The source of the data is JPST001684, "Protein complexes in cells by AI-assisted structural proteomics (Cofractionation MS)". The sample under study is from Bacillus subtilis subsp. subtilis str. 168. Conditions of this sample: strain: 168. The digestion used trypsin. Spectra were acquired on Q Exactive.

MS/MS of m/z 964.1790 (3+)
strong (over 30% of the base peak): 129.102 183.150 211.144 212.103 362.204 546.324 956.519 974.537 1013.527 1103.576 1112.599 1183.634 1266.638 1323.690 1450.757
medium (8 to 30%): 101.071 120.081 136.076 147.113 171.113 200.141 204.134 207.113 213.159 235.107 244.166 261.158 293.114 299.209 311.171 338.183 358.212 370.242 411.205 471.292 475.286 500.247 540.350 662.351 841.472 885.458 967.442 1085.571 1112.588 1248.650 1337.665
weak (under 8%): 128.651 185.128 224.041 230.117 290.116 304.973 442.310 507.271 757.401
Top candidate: KGLAGLSEEQVAASVIAYEPIW(diox)AIGTGK
Confidence: 85%
Alternative assignments: another sequence or form, probability 15%
Elemental formula: C130H208N32O42
Monoisotopic mass: 2889.5124 Da
Error: +1.0 ppm
Matched intensity: 80%
Backbone bonds with an ion: 17 of 27
From protein: Triosephosphate isomerase (tpiA, P27876)
Organism: Bacillus subtilis
Residues the ladder does not order: K1-L3, G5-L6, S7-E9, A13-V15, P20-W22, G25-T26
Marked peaks: y1 (147.113); y2 (204.134); y4 (362.204); y5 (475.286); y6 (546.324); y9 (974.537); y10 (1103.576); y11 (1266.638); y12 (1337.665); y13 (1450.757); b3 (299.209); b4 (370.242); b6 (540.350); b9 (885.458); b10 (1013.527); b10++ (507.271); b11 (1112.599); b12 (1183.634); y1-H2O (129.102); y9-H2O (956.519); y10-H2O (1085.571); b14-H2O (1323.690); b14-H2O++ (662.351); internal GL (171.113); internal PI-CO (183.150); internal LA (185.128); internal AY-CO (207.113); internal PI (211.144); internal VI (213.159); internal AY (235.107); internal W(diox)A (290.116); internal YE (293.114); internal PIW(diox)A (500.247); imm. Q (101.071); imm. Y (136.076)